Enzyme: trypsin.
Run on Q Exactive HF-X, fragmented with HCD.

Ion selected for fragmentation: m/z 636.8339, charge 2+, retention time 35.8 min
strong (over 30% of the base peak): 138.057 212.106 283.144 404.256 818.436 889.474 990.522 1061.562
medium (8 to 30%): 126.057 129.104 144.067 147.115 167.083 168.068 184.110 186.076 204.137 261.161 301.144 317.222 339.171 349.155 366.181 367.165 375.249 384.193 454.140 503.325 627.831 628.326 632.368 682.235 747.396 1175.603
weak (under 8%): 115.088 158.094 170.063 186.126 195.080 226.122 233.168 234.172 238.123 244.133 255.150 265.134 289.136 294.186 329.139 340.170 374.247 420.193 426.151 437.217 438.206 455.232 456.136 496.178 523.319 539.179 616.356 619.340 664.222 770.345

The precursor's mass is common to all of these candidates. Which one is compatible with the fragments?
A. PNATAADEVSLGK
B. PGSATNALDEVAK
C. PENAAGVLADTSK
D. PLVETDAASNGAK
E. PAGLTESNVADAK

Answer: A, PNATAADEVSLGK.

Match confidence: 0.99
Peak identities:
- 129.104: y1-H2O
- 147.115: y1
- 184.110: a2
- 186.126: y2-H2O
- 195.080: b2-NH3
- 204.137: y2
- 212.106: b2
- 226.122: int. ATA-H2O
- 244.133: int. ATA
- 255.150: a3
- 265.134: b3-H2O
- 283.144: b3
- 317.222: y3
- 366.181: b4-H2O
- 367.165: b4-NH3
- 384.193: b4
- 404.256: y4
- 437.217: b5-H2O
- 438.206: b5-NH3
- 455.232: b5
- 503.325: y5
- 627.831: precursor-H2O++
- 628.326: precursor-NH3++
- 632.368: y6
- 747.396: y7
- 770.345: b8
- 818.436: y8
- 889.474: y9
- 990.522: y10
- 1061.562: y11
- 1175.603: y12